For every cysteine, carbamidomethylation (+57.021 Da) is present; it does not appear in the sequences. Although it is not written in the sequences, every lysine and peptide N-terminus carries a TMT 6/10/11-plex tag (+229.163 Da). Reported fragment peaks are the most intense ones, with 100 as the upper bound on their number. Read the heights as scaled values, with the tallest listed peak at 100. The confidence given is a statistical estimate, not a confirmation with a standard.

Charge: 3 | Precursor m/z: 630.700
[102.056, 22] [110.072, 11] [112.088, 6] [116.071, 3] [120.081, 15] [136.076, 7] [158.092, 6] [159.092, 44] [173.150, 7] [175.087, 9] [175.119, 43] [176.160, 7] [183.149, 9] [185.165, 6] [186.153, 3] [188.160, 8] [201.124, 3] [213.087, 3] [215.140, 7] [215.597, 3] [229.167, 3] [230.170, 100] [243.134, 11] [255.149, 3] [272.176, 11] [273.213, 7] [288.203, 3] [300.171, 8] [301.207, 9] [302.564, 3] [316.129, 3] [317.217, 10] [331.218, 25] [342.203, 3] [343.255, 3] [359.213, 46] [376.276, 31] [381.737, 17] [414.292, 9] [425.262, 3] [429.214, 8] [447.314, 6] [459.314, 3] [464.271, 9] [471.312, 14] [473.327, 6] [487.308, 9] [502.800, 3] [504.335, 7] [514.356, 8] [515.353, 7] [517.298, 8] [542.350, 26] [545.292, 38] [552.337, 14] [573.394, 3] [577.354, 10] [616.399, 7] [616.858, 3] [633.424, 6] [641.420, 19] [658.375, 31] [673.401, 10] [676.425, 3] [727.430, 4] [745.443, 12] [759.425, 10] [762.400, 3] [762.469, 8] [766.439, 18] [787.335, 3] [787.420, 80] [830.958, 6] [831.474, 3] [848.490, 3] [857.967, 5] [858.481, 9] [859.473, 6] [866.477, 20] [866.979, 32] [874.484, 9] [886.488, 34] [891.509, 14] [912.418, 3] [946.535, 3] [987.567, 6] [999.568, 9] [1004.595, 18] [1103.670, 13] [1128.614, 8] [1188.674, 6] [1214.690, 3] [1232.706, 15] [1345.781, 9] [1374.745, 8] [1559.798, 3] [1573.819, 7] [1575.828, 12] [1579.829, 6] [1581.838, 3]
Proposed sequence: EWLEVLEETKR - 99%
Mods: only the fixed ones
Molecular formula: C80[13C]8H142N18[15N]2O25
Calculated mass: 1889.0664 Da
Share of listed intensity explained: 65%
Bond coverage: 9 of 10
Protein's organism: Mus musculus
Precursor neutral mass: 1889.078 Da
Order taken from the database: T9-K10
What each peak is:
* 230.17 = cleaved tag
* 787.42 = b4+
* 359.21 = b1+
* 159.09 = imm(W)
* 175.12 = y1+
* 545.29 = b2+
* 886.49 = b5+
* 658.38 = b3+
* 331.22 = a1+
* 102.06 = imm(E)
* 1004.60 = y6+
* 766.44 = y10++
* 381.74 = y4++
* 1232.71 = y8+
* 552.34 = y7++
* 891.51 = y5+
* 1103.67 = y7+
* 745.44 = y4-NH3+
* 272.18 = int(WL-CO)
* 243.13 = int(LE)
* 759.43 = a4+
* 673.40 = y9++
* 317.22 = y3++
* 874.48 = y5-NH3+
* 999.57 = b6+
* 858.48 = b10++
* 1345.78 = y9+
* 429.21 = int(WLE)
* 762.47 = y4+
* 517.30 = a2+
* 1128.61 = b7+
* 300.17 = int(WL)
* 616.40 = y3-NH3+
* 515.35 = y2-NH3+
* 215.14 = int(LE-CO)
* 633.42 = y3+
* 987.57 = y6-NH3+
* 158.09 = y1-NH3+
* 112.09 = imm(R-NH3)
* 1214.69 = y8-H2O+
* 342.20 = int(LEV)
* 459.31 = int(TK)
* 616.86 = y8++
* 502.80 = y6++

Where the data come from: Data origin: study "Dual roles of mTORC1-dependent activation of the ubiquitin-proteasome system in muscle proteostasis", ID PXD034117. The sample was obtained from Mus musculus. Sample details: material: skeletal muscle. Digestion enzyme: trypsin. Acquired on Q Exactive HF.